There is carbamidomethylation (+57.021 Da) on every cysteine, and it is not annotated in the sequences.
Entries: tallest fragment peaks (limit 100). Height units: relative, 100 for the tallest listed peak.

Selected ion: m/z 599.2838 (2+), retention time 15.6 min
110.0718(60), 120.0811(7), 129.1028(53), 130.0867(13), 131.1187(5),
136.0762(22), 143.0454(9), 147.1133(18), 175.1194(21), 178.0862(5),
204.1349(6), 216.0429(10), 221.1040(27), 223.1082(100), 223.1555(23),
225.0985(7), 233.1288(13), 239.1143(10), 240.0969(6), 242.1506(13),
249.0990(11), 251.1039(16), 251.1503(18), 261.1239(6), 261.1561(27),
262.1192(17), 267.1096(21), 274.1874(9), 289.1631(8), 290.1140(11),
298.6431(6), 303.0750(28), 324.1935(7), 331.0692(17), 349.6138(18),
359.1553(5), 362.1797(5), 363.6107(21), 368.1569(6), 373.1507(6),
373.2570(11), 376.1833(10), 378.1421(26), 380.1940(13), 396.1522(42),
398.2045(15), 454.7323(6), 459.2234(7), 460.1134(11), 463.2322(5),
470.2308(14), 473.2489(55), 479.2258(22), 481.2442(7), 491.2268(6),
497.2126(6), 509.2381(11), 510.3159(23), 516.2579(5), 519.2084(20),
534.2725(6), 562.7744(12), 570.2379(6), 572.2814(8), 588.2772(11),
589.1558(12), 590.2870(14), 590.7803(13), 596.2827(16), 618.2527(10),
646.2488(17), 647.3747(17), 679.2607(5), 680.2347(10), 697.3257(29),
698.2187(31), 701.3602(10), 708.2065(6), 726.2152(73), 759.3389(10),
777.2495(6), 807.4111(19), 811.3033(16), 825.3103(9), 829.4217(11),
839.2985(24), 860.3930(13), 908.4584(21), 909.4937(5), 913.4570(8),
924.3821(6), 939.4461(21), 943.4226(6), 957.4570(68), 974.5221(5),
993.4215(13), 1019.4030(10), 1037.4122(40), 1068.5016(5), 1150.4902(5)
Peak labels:
y1 +R: 175.12
y2 +V: 274.19
y3 +V: 373.26
y4 +H: 510.32
y5 +H: 647.37
y5 2+: 324.19
y6 +C: 807.41
b6: 825.31
b7 +V: 924.38
b3-H2O: 373.15
Imm-H: 110.07
Imm-F: 120.08
Sequence: EFNCHHVVR
Estimated probability: 0.90
Formula: C51H76N18O14S; Monoisotopic mass: 1196.5509 Da; Error: +1.8 ppm; Explained intensity: 12%; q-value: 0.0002; Protein: Insulin-like growth factor 1 receptor (IGF1R, P08069); Order taken from the database: E1-N3
Further peaks fit a co-eluting peptide: IQQQLDPSNR (2+), giving b2 242.15, y2 289.16, y4 473.25, y5 588.28, y6 701.36, y7 829.42

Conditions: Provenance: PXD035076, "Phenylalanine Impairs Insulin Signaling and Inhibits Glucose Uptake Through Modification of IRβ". The origin of the sample is Homo sapiens. The study asks whether phenylalanine impairs insulin signalling by modifying the insulin receptor. FLAG-tagged insulin receptor was expressed in HepG2 cells grown without or with methyl-phenylalanine, immunoprecipitated and analysed by LC-MS/MS to detect phenylalanylation of lysine 1057/1079 of the receptor beta chain. Proteolytic enzyme: trypsin. The peptide ions were fragmented by HCD; the mass spectrometer was Orbitrap Fusion Lumos.